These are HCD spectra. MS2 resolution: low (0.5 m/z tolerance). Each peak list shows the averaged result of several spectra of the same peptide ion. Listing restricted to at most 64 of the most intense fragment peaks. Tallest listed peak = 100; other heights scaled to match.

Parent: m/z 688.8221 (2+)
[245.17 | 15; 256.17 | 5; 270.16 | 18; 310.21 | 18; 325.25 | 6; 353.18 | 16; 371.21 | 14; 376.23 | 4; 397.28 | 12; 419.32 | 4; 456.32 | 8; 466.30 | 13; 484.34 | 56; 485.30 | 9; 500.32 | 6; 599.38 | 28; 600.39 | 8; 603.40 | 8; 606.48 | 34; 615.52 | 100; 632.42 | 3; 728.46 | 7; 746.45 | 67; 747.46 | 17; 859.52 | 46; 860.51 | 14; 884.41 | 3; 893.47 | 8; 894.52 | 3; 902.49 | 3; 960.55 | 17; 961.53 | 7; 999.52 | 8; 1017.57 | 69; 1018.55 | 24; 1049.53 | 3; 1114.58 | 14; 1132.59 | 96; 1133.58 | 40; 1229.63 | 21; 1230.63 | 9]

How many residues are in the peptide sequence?
A total of 12 residues.

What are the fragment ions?
310.21	y(2)
397.28	y(3)
484.34	y(4)
599.38	y(5)
746.45	y(6)
859.52	y(7)
960.55	y(8)
1017.57	y(9)
1132.59	y(10)
1229.63	y(11)
615.52	y(11)^2
245.17	b(2)
893.47	b(8)
1230.63	b(11)
466.30	y(4)-H2O
728.46	y(6)-H2O
999.52	y(9)-H2O
1114.58	y(10)-H2O
606.48	y(11)-H2O^2
500.32	b(5)-H2O
1049.53	b(10)-H2O
603.40	a(6)
485.30	y(4) iso1
600.39	y(5) iso1
747.46	y(6) iso1
860.51	y(7) iso1
894.52	b(8) iso1
961.53	y(8) iso1
1018.55	y(9) iso1
1133.58	y(10) iso1

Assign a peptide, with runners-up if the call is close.
* FPDGTLFDSSYK (99%)

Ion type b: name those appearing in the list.
b2, b8 and b11.

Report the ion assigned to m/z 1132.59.
The signal at m/z 1132.59 is annotated y(10): the last 10 residues (DGTLFDSSYK), charge 1+.

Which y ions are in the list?
y2, y3, y4, y5, y6, y7, y8, y9, y10 and y11.